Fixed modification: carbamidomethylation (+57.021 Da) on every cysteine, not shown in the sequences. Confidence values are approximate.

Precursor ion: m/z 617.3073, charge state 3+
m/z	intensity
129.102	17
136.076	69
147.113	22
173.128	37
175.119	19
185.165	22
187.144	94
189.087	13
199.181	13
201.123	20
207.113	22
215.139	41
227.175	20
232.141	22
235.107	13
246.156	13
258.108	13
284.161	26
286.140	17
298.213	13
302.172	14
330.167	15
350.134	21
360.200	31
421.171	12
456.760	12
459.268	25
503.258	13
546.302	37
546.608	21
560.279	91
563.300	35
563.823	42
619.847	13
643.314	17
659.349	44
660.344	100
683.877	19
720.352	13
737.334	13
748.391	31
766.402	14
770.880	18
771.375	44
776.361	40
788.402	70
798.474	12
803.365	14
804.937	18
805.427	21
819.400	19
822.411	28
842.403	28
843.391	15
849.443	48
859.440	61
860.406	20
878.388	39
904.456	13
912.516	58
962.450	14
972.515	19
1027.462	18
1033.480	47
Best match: YADALGSAELAQNSVQGR
Conf.: confident
Runners-up: none
Mods: none; Chemical formula: C77H124N24O29; Explained intensity: 36%; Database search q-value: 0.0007; Precursor neutral mass: 1848.900 Da
Fragment matches:
- 136.076: imm(Y)
- 175.119: y1
- 207.113: a2
- 232.141: y2
- 235.107: b2
- 258.108: int ADA
- 350.134: b3
- 360.200: y3
- 421.171: b4
- 459.268: y4
- 546.302: y5
- 643.314: y6-NH3
- 660.344: y6
- 771.375: y7-NH3
- 788.402: y7
- 842.403: y8-NH3
- 859.440: y8
- 878.388: b9
- 972.515: y9

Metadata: Digest: trypsin. The fragmentation method was HCD, and the measurements were made on Q Exactive.